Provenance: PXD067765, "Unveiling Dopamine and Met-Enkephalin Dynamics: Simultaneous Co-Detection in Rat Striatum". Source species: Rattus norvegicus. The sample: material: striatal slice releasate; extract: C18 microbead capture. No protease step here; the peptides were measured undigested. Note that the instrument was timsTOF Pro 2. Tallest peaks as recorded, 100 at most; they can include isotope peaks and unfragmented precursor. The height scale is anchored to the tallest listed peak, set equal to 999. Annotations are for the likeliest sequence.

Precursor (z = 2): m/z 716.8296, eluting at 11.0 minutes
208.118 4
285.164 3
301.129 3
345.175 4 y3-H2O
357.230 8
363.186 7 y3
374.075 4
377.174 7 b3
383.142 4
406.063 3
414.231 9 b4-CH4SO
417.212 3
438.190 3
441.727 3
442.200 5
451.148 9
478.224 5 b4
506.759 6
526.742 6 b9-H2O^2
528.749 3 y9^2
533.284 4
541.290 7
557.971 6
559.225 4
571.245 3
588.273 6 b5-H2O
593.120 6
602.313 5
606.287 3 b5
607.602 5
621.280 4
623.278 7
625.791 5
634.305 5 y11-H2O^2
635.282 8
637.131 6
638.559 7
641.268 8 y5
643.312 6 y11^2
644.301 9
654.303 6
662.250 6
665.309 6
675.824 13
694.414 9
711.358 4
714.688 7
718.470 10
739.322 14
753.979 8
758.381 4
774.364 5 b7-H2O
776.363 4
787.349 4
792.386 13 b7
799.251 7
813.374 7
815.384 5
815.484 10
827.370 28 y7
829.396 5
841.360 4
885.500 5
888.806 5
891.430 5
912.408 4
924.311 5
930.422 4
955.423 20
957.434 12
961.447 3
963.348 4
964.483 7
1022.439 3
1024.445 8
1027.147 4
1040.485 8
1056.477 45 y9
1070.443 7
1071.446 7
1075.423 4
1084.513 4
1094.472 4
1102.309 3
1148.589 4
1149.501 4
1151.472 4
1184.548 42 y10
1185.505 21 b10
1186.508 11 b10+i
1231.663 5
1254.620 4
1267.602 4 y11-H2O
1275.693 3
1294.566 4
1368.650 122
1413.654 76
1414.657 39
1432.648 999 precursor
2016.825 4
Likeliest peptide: M(+15.99)TKTQSVYDDTK (0.90)
Mods: oxidation on M1
Elemental formula: C59H97N15O24S
Calculated monoisotopic mass: 1431.6552 Da
Share of listed intensity explained: 65%
Neutral mass: 1431.645 Da